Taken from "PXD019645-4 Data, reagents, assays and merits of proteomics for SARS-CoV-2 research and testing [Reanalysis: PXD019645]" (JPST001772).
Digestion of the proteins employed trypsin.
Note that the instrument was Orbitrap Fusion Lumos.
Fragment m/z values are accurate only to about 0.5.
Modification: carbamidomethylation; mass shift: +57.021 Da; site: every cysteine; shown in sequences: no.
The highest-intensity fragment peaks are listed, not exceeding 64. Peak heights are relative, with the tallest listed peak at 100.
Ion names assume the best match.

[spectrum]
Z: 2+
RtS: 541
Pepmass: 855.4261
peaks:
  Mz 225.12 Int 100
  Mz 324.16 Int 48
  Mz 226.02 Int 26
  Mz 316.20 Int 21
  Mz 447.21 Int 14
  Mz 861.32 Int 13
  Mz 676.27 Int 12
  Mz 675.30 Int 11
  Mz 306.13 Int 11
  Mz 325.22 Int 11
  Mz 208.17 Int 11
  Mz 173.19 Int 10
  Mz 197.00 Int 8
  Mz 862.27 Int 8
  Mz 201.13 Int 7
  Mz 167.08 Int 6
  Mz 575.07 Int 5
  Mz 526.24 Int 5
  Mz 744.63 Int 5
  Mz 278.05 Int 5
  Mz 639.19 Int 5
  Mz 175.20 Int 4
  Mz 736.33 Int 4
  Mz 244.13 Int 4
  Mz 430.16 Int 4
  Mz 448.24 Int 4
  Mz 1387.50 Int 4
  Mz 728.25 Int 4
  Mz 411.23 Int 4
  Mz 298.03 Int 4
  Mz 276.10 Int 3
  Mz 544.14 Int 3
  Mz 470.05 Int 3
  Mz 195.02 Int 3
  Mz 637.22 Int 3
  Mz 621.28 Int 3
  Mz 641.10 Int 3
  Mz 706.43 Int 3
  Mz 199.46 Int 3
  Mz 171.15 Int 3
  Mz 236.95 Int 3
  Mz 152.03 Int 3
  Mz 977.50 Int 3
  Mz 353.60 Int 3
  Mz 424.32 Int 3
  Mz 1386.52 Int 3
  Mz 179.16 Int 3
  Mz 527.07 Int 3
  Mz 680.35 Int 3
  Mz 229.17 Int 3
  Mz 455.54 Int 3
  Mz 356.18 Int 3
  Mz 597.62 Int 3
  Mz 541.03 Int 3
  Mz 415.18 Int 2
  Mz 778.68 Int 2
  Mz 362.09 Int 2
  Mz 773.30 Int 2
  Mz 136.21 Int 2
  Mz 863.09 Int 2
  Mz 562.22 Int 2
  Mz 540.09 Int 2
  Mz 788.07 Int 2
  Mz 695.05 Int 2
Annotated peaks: y1 +R = 175.20, y4 +GQS = 447.21, y6 +VE = 675.30, y8 +AD = 861.32, b2 +SH = 225.12, b3 +V = 324.16, b6 +PSL = 621.28, y2-H2O = 244.13, y4-NH3 = 430.16, y7-NH3 = 773.30, b3-H2O = 306.13, a2 = 197.00, a7 = 706.43, y4 isotope = 448.24, y8 isotope = 862.27
Candidate: SHVPSLLDADVEGQSR
Conf.: 90%
Chemical formula: C71H116N22O27
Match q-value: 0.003
Measured neutral mass: 1708.838 Da